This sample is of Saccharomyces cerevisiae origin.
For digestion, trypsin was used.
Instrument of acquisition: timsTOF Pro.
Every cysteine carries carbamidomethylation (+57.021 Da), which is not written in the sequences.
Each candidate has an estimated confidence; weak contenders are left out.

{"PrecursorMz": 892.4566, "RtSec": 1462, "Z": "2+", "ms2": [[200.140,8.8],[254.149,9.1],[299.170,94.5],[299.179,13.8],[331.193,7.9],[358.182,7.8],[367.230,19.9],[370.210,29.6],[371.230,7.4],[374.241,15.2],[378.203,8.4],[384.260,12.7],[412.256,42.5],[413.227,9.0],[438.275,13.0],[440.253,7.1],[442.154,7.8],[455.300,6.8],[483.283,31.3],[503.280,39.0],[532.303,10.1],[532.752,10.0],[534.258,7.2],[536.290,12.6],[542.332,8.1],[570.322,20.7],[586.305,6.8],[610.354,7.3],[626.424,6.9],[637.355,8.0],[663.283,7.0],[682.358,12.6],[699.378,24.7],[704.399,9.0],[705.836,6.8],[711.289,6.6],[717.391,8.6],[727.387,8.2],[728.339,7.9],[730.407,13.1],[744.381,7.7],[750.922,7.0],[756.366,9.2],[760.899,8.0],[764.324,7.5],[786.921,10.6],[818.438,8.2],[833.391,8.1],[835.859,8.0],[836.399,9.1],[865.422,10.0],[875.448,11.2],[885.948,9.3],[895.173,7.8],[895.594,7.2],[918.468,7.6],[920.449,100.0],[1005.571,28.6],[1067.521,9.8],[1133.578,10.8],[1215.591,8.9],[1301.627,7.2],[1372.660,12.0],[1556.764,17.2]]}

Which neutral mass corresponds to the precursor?
Multiplying (m/z − 1.00728) by 2 gives a neutral mass of 1782.899 Da.

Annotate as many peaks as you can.
374.24	y3
503.28	y4
920.45	y8
1067.52	y9
534.26	y9^2+
1301.63	y11
1372.66	y12
1556.76	y14
299.17	b3
412.26	b4
483.28	b5
570.32	b6
717.39	b7
699.38	b7-H2O
200.14	a2
384.26	a4
370.21	internal NAIA

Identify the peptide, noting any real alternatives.
LNAIASFFGCSLEQVK
Estimated confidence: firm, 99%

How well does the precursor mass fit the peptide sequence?
A theoretical m/z of 892.4560 puts the error at +0.7 ppm.

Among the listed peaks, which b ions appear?
b3, b4, b5, b6 and b7.

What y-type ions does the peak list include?
y3, y4, y8, y9, y11, y12 and y14.